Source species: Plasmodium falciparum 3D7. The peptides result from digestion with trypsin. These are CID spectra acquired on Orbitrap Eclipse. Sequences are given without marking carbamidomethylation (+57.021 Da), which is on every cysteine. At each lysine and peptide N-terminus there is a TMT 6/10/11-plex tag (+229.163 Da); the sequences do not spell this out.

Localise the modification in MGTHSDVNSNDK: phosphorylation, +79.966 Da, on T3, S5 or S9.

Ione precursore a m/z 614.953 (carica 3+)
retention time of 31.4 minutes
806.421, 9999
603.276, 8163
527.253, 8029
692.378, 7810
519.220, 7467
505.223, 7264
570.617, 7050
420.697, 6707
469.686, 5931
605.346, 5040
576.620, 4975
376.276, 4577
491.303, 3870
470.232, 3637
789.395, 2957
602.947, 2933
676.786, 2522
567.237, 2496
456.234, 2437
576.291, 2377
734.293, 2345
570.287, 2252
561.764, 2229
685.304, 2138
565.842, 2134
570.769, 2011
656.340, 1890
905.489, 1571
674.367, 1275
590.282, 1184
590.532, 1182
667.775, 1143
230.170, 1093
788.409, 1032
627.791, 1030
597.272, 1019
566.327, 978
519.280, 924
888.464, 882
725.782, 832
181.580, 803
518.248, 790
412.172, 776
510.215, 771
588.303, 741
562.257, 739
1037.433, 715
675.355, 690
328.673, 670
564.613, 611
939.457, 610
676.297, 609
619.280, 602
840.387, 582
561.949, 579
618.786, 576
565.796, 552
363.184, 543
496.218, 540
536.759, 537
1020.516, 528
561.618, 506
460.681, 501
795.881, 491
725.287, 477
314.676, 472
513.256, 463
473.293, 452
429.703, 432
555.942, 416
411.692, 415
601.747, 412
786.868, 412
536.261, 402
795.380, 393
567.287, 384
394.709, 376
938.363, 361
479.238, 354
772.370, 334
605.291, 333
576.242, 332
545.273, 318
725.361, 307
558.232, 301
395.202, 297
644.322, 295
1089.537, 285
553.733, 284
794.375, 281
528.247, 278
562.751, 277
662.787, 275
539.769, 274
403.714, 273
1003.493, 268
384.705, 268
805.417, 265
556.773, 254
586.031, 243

The site turns out to be S5: MGTHS(+79.97)DVNSNDK. When tested against b4++ at 328.673, b3 at 519.280 and b4 at 656.340, the placement at S5 holds and the placement at T3 does not. The assignment to S5 agrees with b7++ at 519.220, y4 at 692.378 and y5 at 806.421, while the assignment to S9 does not.

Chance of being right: 99%
Annotation: intact tag at 230.170; b4++ at 328.673; b5-H3PO4++ at 363.184; y1 at 376.276; y5-H2O++ at 394.709; y5-NH3++ at 395.202; y5++ at 403.714; b5++ at 412.172; b6-H3PO4++ at 420.697; b6-H2O++ at 460.681; b6++ at 469.686; b7-H3PO4++ at 470.232; y2-H2O at 473.293; y2 at 491.303; b7-H2O++ at 510.215; b7++ at 519.220; b3 at 519.280; b8-H3PO4++ at 527.253; y8-H3PO4++ at 545.273; b8-H2O++ at 567.237; b9-H3PO4++ at 570.769; b8++ at 576.242; y3 at 605.346; b10-H3PO4++ at 627.791; b4 at 656.340; y9++ at 662.787; b10-H2O++ at 667.775; y4-H2O at 674.367; y4-NH3 at 675.355; b10++ at 676.786; b11-H3PO4++ at 685.304; y4 at 692.378; b11-H2O++ at 725.287; b5-H3PO4 at 725.361; b11-NH3++ at 725.782; b11++ at 734.293; y5-H2O at 788.409; y5-NH3 at 789.395; y5 at 806.421; b6-H3PO4 at 840.387; y6-NH3 at 888.464; y6 at 905.489; b6 at 938.363; b7-H3PO4 at 939.457; y7-NH3 at 1003.493; y7 at 1020.516; b7 at 1037.433; y8-H3PO4 at 1089.537